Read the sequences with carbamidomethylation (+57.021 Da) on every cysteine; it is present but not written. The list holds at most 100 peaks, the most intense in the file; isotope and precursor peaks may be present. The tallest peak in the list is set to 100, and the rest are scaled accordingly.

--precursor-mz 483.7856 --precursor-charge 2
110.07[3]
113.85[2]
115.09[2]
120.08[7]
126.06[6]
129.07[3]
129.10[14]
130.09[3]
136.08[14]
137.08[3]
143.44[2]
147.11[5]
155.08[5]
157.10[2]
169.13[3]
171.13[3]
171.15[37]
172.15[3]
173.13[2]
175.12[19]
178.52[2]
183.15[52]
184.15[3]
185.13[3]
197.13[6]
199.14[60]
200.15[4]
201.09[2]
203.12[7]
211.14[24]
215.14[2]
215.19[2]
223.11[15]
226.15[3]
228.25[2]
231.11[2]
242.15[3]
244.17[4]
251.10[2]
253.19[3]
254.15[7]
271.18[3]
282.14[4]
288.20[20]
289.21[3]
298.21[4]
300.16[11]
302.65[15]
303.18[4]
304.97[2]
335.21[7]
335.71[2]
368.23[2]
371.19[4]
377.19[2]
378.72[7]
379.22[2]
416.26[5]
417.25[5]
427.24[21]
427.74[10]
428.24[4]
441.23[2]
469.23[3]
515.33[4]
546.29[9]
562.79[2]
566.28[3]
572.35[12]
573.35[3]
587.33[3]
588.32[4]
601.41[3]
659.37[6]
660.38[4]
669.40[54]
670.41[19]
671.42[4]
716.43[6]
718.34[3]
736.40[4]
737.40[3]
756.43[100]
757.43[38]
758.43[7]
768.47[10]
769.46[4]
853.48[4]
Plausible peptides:
  LPPIEEIR | 99%
Modified residues: none | Formula: C44H75N11O13 | Monoisotopic mass: 965.5546 Da | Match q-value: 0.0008 | Source protein: Uncharacterized protein (LOC100823036, I1GT57) | Species: Brachypodium distachyon | Order not fixed by the main ion series: none
Peak identities:
y1 175.12
y2 288.20
y3 417.25
y4 546.29
y5 659.37
y6 756.43
y6^2+ 378.72
y7 853.48
y7^2+ 427.24
b2 211.14
y2-NH3 271.18
a2 183.15
internal PIEE 469.23
a2 13C 184.15
y2 13C 289.21
y6^2+ 13C 379.22
y7^2+ 13C 427.74
y7^2+ 13C2 428.24
y5 13C 660.38
y6 13C 757.43
y6 13C2 758.43

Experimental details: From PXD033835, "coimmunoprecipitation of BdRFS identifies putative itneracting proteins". Source organism: Brachypodium distachyon. Experimental condition: material: leaf; health: healthy; extract: co-immunoprecipitation eluate, in-gel trypsin digest. Digestion protease: trypsin. The fragmentation method was HCD, and the measurements were made on Q Exactive HF.